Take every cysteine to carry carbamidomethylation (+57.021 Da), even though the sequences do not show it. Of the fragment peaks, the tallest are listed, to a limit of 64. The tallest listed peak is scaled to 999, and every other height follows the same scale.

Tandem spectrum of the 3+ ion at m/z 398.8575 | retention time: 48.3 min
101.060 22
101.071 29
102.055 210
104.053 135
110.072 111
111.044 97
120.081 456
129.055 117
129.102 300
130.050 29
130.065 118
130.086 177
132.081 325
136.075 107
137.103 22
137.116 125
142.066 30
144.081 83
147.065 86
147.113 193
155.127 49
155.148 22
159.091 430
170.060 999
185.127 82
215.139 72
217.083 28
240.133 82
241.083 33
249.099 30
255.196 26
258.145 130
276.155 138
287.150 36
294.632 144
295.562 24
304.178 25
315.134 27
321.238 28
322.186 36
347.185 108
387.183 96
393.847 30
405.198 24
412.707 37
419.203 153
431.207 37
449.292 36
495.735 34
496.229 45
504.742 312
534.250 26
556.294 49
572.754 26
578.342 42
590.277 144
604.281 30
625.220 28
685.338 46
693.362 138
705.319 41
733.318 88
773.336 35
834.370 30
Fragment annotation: 101.071 -> immonium Q | 102.055 -> immonium E | 120.081 -> immonium F | 129.102 -> y1-18 | 130.086 -> y1-17 | 147.113 -> y1 | 159.091 -> immonium W | 258.145 -> y2-18 | 276.155 -> y2 | 294.632 -> b4-17(2+) | 387.183 -> y3-18 | 405.198 -> y3 | 419.203 -> FRN[+0.9840] internal | 431.207 -> y7(2+) | 495.735 -> y8-18(2+) | 496.229 -> y8-17(2+) | 504.742 -> y8(2+) | 590.277 -> y5 | 773.336 -> b6-17
Rank 1: WFRN[+0.9840]GQEEK - probable
Mods: deamidation on N4
Monoisotopic mass: 1193.5465 Da
Error: +3.5 ppm
Precursor neutral mass: 1193.551 Da
Residues whose order the peaks leave open: R3-N4, G5-Q6

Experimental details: The sample was obtained from Homo sapiens. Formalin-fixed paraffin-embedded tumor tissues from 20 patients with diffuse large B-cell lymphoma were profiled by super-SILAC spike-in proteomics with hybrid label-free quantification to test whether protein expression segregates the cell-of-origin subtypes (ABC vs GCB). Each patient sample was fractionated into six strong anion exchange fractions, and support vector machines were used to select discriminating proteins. Sample conditions: material: formalin-fixed paraffin-embedded tumor tissue; clinical group: diffuse large B-cell lymphoma; mixed: patient tumor and super-SILAC cell line standard; extract: tryptic peptides, strong anion exchange fractionation. enzyme=trypsin. Ions fragmented via HCD.